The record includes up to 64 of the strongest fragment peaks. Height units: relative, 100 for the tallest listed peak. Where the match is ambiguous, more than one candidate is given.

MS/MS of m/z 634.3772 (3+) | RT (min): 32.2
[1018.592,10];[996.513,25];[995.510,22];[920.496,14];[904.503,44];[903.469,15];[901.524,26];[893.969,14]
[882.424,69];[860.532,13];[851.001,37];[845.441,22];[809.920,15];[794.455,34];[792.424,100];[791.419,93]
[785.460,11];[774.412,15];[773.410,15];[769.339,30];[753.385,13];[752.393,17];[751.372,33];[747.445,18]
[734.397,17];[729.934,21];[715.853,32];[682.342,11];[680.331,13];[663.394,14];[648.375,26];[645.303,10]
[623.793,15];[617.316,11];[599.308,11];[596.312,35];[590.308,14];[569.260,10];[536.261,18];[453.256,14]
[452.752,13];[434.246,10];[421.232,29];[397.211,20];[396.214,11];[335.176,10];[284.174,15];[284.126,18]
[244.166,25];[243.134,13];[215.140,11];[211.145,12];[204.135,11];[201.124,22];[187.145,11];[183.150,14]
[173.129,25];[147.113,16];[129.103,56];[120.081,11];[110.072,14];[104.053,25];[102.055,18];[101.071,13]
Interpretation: VTIELEDKLLVFEKPK (99%)
Modified residues: none
Calculated mass: 1900.0921 Da
Mass error: +9.3 ppm
Share of listed intensity explained: 26%
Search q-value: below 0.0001
Protein: Nascent polypeptide-associated complex protein (nac, Q6M0I0)
Residues: 35-50
Species: Methanococcus maripaludis
Residues the ladder does not order: L5-L9, F12-K14
Assigned peaks: y1-H2O = 129.103; y14^2 = 851.001; y13^2 = 794.455; y5 = 648.375; y15^2 = 901.524; y2 = 244.166; a2 = 173.129; b2 = 201.124; y12^2 = 729.934; imm(E) = 102.055; y6 = 747.445; y1 = 147.113; y7 = 860.532; imm(F) = 120.081; y13-H2O^2 = 785.460

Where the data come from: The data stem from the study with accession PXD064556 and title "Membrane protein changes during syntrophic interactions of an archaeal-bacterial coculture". The study's record names Nitratidesulfovibrio vulgaris str. Hildenborough and Methanococcus maripaludis S2. The sample: material: whole cells; medium: CCMA medium, anaerobic, 37 °C; time: stationary phase. The protease used was trypsin. Instrument: Orbitrap Exploris 480, HCD.